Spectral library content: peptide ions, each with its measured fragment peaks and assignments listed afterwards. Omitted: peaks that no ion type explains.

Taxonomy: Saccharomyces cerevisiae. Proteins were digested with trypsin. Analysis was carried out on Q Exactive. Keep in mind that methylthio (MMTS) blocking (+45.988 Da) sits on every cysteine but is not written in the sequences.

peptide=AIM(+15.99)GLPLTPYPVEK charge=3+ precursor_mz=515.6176
<pre>
129.102|49.7 = y(1)-H2O
130.086|24.7 = y(1)-NH3
136.075|100.0 = immonium Y
147.112|35.1 = y(1)
157.133|31.9 = a(2)
185.128|9.1 = b(2)
258.144|14.4 = y(2)-H2O
276.155|10.0 = y(2)
318.147|14.6 = int(IM(+15.99)G)
326.170|10.3 = int(PVE)
366.699|9.2 = y(6)^2
389.184|16.9 = b(4)
457.244|9.0 = int(PYPV)
472.275|70.8 = y(4)
474.276|21.2 = a(5)
502.268|22.7 = b(5)
635.337|14.0 = y(5)
732.391|39.8 = y(6)
</pre>
Confidence: very strong, 99%